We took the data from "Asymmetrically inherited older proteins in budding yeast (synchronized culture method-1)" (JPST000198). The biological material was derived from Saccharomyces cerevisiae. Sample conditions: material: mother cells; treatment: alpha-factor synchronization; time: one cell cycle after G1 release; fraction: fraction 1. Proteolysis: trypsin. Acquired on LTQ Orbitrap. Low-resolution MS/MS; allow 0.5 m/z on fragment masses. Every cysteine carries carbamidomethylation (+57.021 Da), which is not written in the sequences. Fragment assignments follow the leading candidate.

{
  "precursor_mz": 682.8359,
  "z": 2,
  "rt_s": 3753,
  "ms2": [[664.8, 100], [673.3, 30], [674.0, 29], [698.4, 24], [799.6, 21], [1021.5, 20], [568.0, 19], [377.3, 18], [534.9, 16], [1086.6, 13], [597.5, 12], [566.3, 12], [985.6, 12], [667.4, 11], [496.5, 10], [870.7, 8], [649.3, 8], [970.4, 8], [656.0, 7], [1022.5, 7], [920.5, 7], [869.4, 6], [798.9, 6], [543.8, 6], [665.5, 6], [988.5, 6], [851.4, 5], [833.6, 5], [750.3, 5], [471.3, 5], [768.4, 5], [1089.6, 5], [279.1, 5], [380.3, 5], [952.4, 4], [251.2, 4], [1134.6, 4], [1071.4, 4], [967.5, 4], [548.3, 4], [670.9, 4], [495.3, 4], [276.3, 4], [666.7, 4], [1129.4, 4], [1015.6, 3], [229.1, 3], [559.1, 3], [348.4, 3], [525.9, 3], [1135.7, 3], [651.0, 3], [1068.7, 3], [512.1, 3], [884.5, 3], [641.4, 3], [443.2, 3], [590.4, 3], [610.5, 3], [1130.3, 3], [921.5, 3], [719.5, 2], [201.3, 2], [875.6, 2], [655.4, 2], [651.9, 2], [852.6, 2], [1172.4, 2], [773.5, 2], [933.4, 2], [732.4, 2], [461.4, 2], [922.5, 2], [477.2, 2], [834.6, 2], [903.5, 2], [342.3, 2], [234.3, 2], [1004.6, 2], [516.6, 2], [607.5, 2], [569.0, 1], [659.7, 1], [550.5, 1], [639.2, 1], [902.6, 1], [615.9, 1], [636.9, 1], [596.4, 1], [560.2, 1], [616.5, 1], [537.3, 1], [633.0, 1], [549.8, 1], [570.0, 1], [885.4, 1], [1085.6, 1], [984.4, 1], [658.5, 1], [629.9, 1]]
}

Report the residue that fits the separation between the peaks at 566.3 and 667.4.
For a gap of 101.1, the match is threonine (T), with residue mass 101.0.

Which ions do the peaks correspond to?
a2 (251.2), b2 (279.1), b3 (380.3), b4 (495.3), y4 (496.5), y10-H2O^2+ (534.9), b5-H2O (548.3), b5 (566.3), y5 (597.5), b6-H2O (649.3), b6 (667.4), parent-H2O^2+ (674.0), y6 (698.4), b7-H2O (750.3), b7 (768.4), y7 (799.6), b8-H2O (851.4), b8 (869.4), y8 (870.7), y9-H2O (967.5), y9 (985.6), y10-H2O (1068.7), y10 (1086.6)

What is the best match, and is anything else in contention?
DYTDATTTLTTR[Label:13C(6)]
Estimated probability: 99%

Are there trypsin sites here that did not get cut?
No missed cleavages.

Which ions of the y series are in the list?
y4, y5, y6, y7, y8, y9 and y10.